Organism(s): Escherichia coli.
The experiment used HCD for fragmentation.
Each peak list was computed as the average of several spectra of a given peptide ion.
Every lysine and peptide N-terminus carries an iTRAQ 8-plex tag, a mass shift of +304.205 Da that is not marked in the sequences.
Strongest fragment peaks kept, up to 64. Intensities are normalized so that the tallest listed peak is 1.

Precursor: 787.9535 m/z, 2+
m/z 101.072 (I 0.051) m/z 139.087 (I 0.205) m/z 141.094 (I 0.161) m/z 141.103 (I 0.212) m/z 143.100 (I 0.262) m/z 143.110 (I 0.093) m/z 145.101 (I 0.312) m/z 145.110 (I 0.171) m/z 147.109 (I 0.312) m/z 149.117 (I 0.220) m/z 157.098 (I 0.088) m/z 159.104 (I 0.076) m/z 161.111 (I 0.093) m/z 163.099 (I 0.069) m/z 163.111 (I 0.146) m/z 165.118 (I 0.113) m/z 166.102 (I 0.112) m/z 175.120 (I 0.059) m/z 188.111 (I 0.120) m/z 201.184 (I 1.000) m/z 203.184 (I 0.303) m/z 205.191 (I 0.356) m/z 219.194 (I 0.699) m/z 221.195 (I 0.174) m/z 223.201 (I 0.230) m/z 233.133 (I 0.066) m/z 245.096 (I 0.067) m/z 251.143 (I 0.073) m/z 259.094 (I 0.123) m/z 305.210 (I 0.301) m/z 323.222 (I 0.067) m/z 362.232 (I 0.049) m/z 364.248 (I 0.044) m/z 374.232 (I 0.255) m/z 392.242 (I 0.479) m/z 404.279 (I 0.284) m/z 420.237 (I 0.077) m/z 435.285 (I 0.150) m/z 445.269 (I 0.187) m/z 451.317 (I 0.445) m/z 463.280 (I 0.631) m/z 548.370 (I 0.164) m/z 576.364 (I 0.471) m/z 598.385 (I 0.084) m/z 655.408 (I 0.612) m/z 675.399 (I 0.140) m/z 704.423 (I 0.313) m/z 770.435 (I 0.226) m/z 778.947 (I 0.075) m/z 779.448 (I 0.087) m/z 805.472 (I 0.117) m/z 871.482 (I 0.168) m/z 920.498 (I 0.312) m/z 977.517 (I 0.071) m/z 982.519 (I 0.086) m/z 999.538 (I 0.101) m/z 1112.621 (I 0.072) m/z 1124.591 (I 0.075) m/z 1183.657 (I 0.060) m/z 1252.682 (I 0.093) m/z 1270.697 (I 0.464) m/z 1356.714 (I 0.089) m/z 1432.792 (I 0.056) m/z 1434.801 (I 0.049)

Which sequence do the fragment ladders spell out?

Precursor: m/z 787.9535; charge: 2+; neutral mass: 1573.892 Da.

Start at 19.018 (water plus a proton) and follow the y series from the C-terminus:
y1 451.317: +432.299 = K(+304.21)
y2 598.385: +147.068 = F
y3 655.408: +57.023 = G
y4 770.435: +115.027 = maybe D
y5 871.482: +101.047 = T
y6 999.538: +128.056 = Q
y7 1112.621: +113.083 = L/I
y8 1183.657: +71.036 = A
Interval from the last y ion to the full peptide (MH+): 391.24 = S with the terminal +304.21

The b-ion series, read from the N-terminus, with a start of 1.007 (one proton):
b1 392.242: +391.235 = S with the terminal +304.21
b2 463.280: +71.038 = A
b3 576.364: +113.084 = L/I
b4 704.423: +128.059 = Q
b5 805.472: +101.049 = T
b6 920.498: +115.026 = maybe D
b7 977.517: +57.019 = G
b8 1124.591: +147.074 = F
Beyond the last b ion, up to the whole peptide (MH+, less water): 432.30 = K(+304.21)

From these steps alone: SALQT{115.026}GFK. Each L may be isoleucine.

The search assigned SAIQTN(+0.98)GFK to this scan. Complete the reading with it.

- N(+0.98): calculated 115.027, observed 115.026
Total: 1573.893 Da calculated, 1573.892 Da from the precursor.

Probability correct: 99%
Marked peaks:
451.317 y(1)
598.385 y(2)
655.408 y(3)
770.435 y(4)
871.482 y(5)
999.538 y(6)
1112.621 y(7)
1183.657 y(8)
392.242 b(1)
463.280 b(2)
576.364 b(3)
704.423 b(4)
805.472 b(5)
920.498 b(6)
977.517 b(7)
1124.591 b(8)
982.519 y(6)-NH3
445.269 b(2)-H2O
364.248 a(1)
435.285 a(2)
548.370 a(3)
778.947 p-H2O++
101.072 imm. Q
305.210 intact tag
779.448 p-H2O++ iso1